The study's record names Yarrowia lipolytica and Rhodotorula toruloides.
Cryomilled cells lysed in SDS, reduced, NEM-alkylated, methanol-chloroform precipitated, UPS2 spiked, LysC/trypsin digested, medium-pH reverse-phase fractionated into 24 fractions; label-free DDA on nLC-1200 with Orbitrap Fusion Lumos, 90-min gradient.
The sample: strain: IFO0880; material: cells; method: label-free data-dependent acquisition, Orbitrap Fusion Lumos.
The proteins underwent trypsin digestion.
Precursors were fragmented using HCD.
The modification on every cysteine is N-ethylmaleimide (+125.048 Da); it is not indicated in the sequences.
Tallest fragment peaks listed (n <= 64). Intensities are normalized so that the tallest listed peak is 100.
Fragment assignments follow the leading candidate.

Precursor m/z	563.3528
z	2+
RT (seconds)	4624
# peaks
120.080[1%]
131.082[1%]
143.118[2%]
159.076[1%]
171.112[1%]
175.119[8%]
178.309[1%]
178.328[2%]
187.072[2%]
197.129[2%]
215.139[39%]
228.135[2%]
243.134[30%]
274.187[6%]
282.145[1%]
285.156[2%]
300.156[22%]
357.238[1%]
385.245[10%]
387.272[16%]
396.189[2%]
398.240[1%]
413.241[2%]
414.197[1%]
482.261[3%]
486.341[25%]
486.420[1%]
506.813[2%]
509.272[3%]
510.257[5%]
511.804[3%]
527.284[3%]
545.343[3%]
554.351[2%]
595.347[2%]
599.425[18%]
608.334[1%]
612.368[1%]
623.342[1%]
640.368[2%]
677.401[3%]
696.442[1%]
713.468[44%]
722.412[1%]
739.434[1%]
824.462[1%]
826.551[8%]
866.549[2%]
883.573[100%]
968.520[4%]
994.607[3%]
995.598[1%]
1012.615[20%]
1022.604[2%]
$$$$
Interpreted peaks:
883.573  y8
713.468  y6
215.139  a2
243.134  b2
486.341  y4
300.156  b3
1012.615  y9
599.425  y5
387.272  y3
385.245  a4
826.551  y7
175.119  y1
274.187  y2
510.257  b5-NH3
527.284  b5
509.272  b5-H2O
994.607  y9-H2O
285.156  internal GLN
143.118  internal GL-CO
554.351  p-H2O^2
413.241  b4
640.368  b6
228.135  internal LN
866.549  y8-NH3
187.072  internal EG
506.813  y9^2
722.412  b7-NH3
159.076  internal EG-CO
612.368  a6
398.240  internal GLNL
282.145  b3-H2O
623.342  b6-NH3
995.598  y9-NH3
414.197  internal EGLN
696.442  y6-NH3
357.238  y6^2
171.112  internal GL
739.434  b7
Proposed peptide: LEGLNLVLVR
Confidence: firm, 99%
Chemical formula: C51H92N14O14
Mass error: -0.6 ppm
Intensity explained: 93%
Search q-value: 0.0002
Measured neutral mass: 1124.691 Da